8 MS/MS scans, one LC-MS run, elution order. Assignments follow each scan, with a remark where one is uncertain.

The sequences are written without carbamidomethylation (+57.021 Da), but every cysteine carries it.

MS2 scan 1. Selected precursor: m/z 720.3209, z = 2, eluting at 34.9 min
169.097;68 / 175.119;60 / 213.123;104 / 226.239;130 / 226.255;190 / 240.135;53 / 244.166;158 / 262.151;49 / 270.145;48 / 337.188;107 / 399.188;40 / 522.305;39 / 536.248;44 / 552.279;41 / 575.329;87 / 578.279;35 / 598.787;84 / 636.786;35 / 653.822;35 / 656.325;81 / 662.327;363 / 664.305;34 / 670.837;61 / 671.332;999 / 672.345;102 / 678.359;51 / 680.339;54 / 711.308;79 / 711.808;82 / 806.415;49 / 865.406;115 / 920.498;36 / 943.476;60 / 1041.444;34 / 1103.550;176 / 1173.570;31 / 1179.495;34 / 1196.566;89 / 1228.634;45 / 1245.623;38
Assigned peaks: precursor-H3PO4²⁺ (671.332), precursor-NH3²⁺ (711.808), precursor-H2O²⁺ (711.308), b2 (169.097), y8-H3PO4 (943.476), y1 (175.119), y6-H3PO4 (678.359), y7-H3PO4 (806.415), y2 (262.151), b3 (270.145), b5 (536.248), b4 (399.188), y4 (522.305), y8 (1041.444), b6 (664.305), y10-H3PO4 (1173.570)
Possible identities:
1) PATEHQS(+79.97)SFLSR - 55%
2) PATEHQSS(+79.97)FLSR - 40%
Localization is not certain.

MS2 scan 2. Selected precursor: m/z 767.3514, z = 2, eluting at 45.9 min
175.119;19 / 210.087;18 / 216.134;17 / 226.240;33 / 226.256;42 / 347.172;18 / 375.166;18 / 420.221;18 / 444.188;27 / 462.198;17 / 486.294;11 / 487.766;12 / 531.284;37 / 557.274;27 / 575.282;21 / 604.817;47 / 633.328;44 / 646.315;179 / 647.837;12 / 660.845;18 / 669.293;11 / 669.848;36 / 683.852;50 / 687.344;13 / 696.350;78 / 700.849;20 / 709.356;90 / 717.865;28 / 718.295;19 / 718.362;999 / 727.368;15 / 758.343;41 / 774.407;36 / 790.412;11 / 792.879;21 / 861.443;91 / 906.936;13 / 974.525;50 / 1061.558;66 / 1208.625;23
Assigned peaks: precursor-H3PO4²⁺ (718.362), y6 (646.315), y8 (861.443), y10 (1061.558), y13²⁺ (683.852), y9 (974.525), y11²⁺ (604.817), y12²⁺ (633.328), precursor-H2O²⁺ (758.343), y10²⁺ (531.284), y7 (774.407), y11 (1208.625), b6-H3PO4 (575.282), y1 (175.119), y4 (420.221), b4-H3PO4 (375.166), b5-H3PO4 (462.198), int(SK) (216.134), y9²⁺ (487.766), b8-H3PO4 (790.412)
Possible identities:
1) S(+79.97)TGFSLSKPESSAR - 98%
Mass error: +0.7 ppm
Share of listed intensity explained: 77%

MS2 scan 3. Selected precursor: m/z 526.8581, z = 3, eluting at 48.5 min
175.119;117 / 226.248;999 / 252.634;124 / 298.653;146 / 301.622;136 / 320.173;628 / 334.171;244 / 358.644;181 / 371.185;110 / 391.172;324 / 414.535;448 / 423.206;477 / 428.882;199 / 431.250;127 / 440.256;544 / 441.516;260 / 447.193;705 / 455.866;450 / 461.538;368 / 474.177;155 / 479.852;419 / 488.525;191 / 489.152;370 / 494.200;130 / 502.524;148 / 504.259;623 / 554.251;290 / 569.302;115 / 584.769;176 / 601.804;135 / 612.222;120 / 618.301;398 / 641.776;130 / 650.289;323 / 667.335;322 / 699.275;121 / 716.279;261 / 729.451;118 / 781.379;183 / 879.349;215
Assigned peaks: y4-H3PO4 (504.259), y5-H3PO4 (618.301), y3 (489.152), y3-H3PO4 (391.172), y10-H3PO4²⁺ (650.289), y5 (716.279), b7-H3PO4 (879.349), y5²⁺ (358.644), y9-H3PO4²⁺ (584.769), y4²⁺ (301.622), precursor-H3PO4³⁺ (494.200), y4-H3PO4²⁺ (252.634), y10²⁺ (699.275), y1 (175.119), b3-H3PO4 (371.185)
Possible identities:
1) T(+79.97)MRNS(+79.97)LNIS(+79.97)M(+15.99)R - 99%
Mass error: -0.6 ppm
Share of listed intensity explained: 31%

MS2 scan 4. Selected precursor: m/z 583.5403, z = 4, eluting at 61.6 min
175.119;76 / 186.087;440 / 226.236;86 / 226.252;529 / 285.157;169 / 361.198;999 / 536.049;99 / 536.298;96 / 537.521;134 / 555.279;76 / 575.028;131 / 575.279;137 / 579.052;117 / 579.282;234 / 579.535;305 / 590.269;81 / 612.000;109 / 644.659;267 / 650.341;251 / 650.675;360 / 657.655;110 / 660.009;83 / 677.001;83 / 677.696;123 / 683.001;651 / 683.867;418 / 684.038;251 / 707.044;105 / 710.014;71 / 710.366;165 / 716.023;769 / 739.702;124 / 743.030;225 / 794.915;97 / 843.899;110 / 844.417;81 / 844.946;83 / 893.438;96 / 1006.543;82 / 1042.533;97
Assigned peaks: y2 (361.198), y17³⁺ (716.023), y16³⁺ (683.001), b2 (186.087), y11²⁺ (683.867), precursor-NH3⁴⁺ 13C (579.535), precursor-NH3⁴⁺ (579.282), b3 (285.157), y18³⁺ (739.702), b17³⁺ (657.655), y8 (1042.533), y4 (590.269), y1 (175.119)
Possible identities:
1) NAVNN(+0.98)RKS(+79.97)PARPEILNDWR - 45%
2) NAVN(+0.98)NRKS(+79.97)PARPEILNDWR - 30%
3) NAVNNRKS(+79.97)PARPEILNDWR picked at isotope +1 - 15%
A deamidated peptide is hard to tell from a heavier isotope of the unmodified one.

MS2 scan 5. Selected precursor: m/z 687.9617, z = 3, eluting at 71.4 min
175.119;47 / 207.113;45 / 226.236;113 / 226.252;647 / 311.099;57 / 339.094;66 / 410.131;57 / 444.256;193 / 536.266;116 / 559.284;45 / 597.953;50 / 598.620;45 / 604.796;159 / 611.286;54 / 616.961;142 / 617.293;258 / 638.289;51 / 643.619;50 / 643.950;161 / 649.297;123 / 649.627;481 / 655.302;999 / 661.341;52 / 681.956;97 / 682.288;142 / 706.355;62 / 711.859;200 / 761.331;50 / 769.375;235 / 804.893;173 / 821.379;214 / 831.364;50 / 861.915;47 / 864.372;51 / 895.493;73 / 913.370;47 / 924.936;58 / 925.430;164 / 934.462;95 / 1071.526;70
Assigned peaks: precursor-H3PO4³⁺ (655.302), y13²⁺ (769.375), y7 (821.379), y12²⁺ (711.859), y4 (444.256), y14²⁺ (804.893), y10²⁺ (604.796), precursor-NH3³⁺ (682.288), y9²⁺ (536.266), precursor-H2O³⁺ (681.956), y8 (934.462), y9 (1071.526), y6 (706.355), y17-H3PO4²⁺ (924.936), y11²⁺ (661.341), y15²⁺ (861.915), y1 (175.119), y5 (559.284)
Possible identities:
1) N(+0.98)GS(+79.97)NADTLHHLDFDAPTR - 85%
2) something else - 15%
Mass error: +2.1 ppm
Share of listed intensity explained: 51%

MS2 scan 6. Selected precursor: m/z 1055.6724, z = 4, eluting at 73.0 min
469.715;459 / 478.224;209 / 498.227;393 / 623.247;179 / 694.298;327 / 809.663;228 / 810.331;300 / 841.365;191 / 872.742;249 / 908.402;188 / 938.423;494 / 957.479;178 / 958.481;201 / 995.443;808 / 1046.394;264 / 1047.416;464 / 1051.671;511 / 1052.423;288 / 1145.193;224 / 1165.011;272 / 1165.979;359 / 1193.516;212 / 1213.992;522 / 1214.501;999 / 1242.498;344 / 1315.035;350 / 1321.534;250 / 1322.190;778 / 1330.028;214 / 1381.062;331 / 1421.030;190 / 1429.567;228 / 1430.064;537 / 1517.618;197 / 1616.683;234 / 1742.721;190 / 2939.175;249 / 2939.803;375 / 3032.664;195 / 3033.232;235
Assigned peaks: y21²⁺ 13C (1214.501), y9 (995.443), y26²⁺ 13C (1430.064), y21²⁺ (1213.992), y8 (938.423), y8²⁺ (469.715), y9²⁺ (498.227), y22²⁺ (1242.498), y6 (694.298), y21-H3PO4²⁺ (1165.011), y27-H2O (2939.175), y21³⁺ (809.663), y26²⁺ (1429.567), y22-H3PO4²⁺ (1193.516), y4 (478.224), y7 (841.365), y26-NH3²⁺ (1421.030)
Possible identities:
1) EQNSSGEKENGTVDDGSGPPDS(+79.97)PTHVEDNYGPFSETSDR picked at isotope +2 - 35%
2) EQNSSGEKEN(+0.98)GTVDDGSGPPDSPTHVEDNY(+79.97)GPFSETSDR picked at isotope +1 - 15%
3) something else - 50%

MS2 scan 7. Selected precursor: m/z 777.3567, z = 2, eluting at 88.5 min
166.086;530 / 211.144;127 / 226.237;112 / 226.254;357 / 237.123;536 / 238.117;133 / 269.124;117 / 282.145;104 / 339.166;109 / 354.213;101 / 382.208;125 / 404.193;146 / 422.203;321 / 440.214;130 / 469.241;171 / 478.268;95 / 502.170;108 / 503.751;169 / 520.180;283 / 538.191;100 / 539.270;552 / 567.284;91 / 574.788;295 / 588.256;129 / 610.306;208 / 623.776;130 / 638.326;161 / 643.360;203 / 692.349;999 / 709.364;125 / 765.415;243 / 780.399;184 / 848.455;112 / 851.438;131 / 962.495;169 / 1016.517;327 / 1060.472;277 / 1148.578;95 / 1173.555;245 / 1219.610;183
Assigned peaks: y2 (237.123), y1 (166.086), y10 (1016.517), b5-H2O (520.180), b13-H3PO4 (1219.610), int(PINQNA) (638.326), b3-H3PO4 (238.117), b5-H3PO4 (440.214), b4-H3PO4 (339.166), b5 (538.191), b12-H3PO4 (1148.578)
Possible identities:
1) S(+79.97)APTTPINQNAAAAF - 95%
Mass error: +4.2 ppm
Share of listed intensity explained: 30%

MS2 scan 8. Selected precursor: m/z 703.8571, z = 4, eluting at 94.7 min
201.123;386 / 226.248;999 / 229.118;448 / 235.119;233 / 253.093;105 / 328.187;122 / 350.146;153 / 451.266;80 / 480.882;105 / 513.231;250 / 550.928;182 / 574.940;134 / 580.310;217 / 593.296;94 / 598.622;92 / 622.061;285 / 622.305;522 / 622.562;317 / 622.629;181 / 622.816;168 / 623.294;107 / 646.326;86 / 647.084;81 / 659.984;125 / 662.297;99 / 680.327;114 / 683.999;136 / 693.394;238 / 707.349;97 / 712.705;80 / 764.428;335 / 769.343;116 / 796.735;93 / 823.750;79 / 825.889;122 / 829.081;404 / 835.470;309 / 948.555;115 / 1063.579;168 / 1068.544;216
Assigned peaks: b2 (229.118), y22³⁺ (829.081), a2 (201.123), y6 (764.428), y7 (835.470), y22⁴⁺ (622.061), y5 (693.394), int(PH) (235.119), y4 (580.310), y19²⁺ (1068.544), b15³⁺ (550.928), y9 (1063.579), int(PHD) (350.146), b18³⁺ (659.984), b3 (328.187), b15²⁺ (825.889), y8 (948.555), int(HD) (253.093), b20³⁺ (707.349), y21³⁺ (796.735), y19³⁺ (712.705), y3 (451.266)
Possible identities:
1) DIVPHDPN(+0.98)GQARPDHVDLAALEIYR - 85%
2) something else - 15%
Mass error: +1.9 ppm
Share of listed intensity explained: 55%

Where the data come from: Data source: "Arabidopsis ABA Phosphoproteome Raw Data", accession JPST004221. The sample was sourced from Arabidopsis thaliana. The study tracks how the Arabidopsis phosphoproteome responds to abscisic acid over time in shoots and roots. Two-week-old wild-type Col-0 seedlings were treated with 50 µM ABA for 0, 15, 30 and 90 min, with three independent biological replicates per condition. Sample conditions: strain: Col-0; genotype: wild type; material: root; treatment: abscisic acid (ABA); dose: 50 µM; time: 0 min; extract: phosphopeptide enrichment (HAMMOC). Protease used: trypsin. Run on Q Exactive, fragmented with HCD.